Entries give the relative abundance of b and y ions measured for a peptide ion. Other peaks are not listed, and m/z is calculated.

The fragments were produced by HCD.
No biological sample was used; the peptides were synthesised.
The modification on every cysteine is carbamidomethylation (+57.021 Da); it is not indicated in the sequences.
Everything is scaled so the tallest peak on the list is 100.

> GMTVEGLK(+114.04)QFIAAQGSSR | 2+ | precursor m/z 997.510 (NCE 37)
mz: 175.119, int: 17 [y1]
mz: 189.069, int: 23 [b2]
mz: 262.151, int: 8 [y2]
mz: 290.117, int: 45 [b3]
mz: 349.183, int: 5 [y3]
mz: 389.185, int: 7 [b4]
mz: 406.204, int: 27 [y4]
mz: 534.263, int: 25 [y5]
mz: 605.300, int: 50 [y6]
mz: 676.337, int: 93 [y7]
mz: 789.421, int: 48 [y8]
mz: 930.471, int: 4 [b8]
mz: 936.490, int: 84 [y9]
mz: 1064.548, int: 100 [y10]
mz: 1306.686, int: 74 [y11]
mz: 1419.770, int: 17 [y12]
mz: 1476.792, int: 61 [y13]
mz: 1588.815, int: 6 [b14]
mz: 1605.834, int: 35 [y14]

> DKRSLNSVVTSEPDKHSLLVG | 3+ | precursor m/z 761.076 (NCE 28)
mz: 175.108, int: 27 [y2]
mz: 244.129, int: 9 [b2]
mz: 288.192, int: 16 [y3]
mz: 401.214, int: 48 [b7++]
mz: 450.749, int: 89 [b8++]
mz: 483.274, int: 32 [y9++]
mz: 500.283, int: 100 [b9++]
mz: 550.807, int: 48 [b10++]
mz: 594.323, int: 30 [b11++]
mz: 658.844, int: 86 [b12++]
mz: 714.389, int: 18 [b6]
mz: 900.490, int: 36 [b8]
mz: 940.977, int: 30 [b17++]
mz: 941.499, int: 16 [y18++]
mz: 965.541, int: 52 [y9]
mz: 997.519, int: 50 [b18++]
mz: 999.558, int: 45 [b9]
mz: 1054.061, int: 52 [b19++]
mz: 1181.616, int: 14 [y11]
mz: 1282.664, int: 25 [y12]

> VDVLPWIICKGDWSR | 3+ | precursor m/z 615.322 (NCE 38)
mz: 175.119, int: 12 [y1]
mz: 215.103, int: 100 [b2]
mz: 262.151, int: 6 [y2]
mz: 314.171, int: 51 [b3]
mz: 427.255, int: 2 [b4]
mz: 448.230, int: 62 [y3]
mz: 454.706, int: 10 [y7++]
mz: 511.248, int: 8 [y8++]
mz: 563.257, int: 6 [y4]
mz: 567.790, int: 14 [y9++]
mz: 620.279, int: 39 [y5]
mz: 660.830, int: 16 [y10++]
mz: 709.356, int: 39 [y11++]
mz: 748.374, int: 28 [y6]
mz: 765.898, int: 5 [y12++]
mz: 908.404, int: 66 [y7]
mz: 1021.488, int: 85 [y8]
mz: 1134.572, int: 53 [y9]
mz: 1320.652, int: 15 [y10]
mz: 1417.704, int: 17 [y11]

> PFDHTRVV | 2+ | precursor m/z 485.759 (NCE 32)
mz: 118.086, int: 2 [y1]
mz: 245.128, int: 14 [b2]
mz: 306.185, int: 20 [y5++]
mz: 360.155, int: 20 [b3]
mz: 363.698, int: 18 [y6++]
mz: 373.256, int: 8 [y3]
mz: 377.685, int: 21 [b6++]
mz: 427.219, int: 8 [b7++]
mz: 437.233, int: 34 [y7++]
mz: 474.303, int: 30 [y4]
mz: 497.214, int: 2 [b4]
mz: 611.362, int: 81 [y5]
mz: 726.389, int: 100 [y6]
mz: 754.363, int: 2 [b6]
mz: 873.458, int: 77 [y7]

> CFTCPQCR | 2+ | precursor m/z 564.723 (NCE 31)
mz: 175.119, int: 7 [y1]
mz: 280.634, int: 3 [y4++]
mz: 308.106, int: 23 [b2]
mz: 335.150, int: 8 [y2]
mz: 360.649, int: 3 [y5++]
mz: 409.154, int: 21 [b3]
mz: 463.208, int: 4 [y3]
mz: 560.261, int: 88 [y4]
mz: 720.292, int: 44 [y5]
mz: 821.339, int: 100 [y6]
mz: 968.408, int: 10 [y7]

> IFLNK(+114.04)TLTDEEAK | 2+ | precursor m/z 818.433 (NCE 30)
mz: 147.113, int: 12 [y1]
mz: 218.150, int: 26 [y2]
mz: 261.160, int: 90 [b2]
mz: 347.193, int: 9 [y3]
mz: 374.244, int: 13 [b3]
mz: 476.235, int: 17 [y4]
mz: 488.287, int: 5 [b4]
mz: 574.793, int: 16 [y9++]
mz: 591.262, int: 20 [y5]
mz: 631.815, int: 36 [y10++]
mz: 645.340, int: 4 [b10++]
mz: 688.357, int: 49 [y11++]
mz: 692.310, int: 43 [y6]
mz: 730.425, int: 15 [b5]
mz: 761.891, int: 37 [y12++]
mz: 805.394, int: 46 [y7]
mz: 831.472, int: 5 [b6]
mz: 906.441, int: 100 [y8]
mz: 944.556, int: 3 [b7]
mz: 1148.579, int: 34 [y9]
mz: 1160.631, int: 2 [b9]
mz: 1262.622, int: 53 [y10]
mz: 1375.706, int: 38 [y11]
mz: 1418.716, int: 2 [b11]
mz: 1522.775, int: 3 [y12]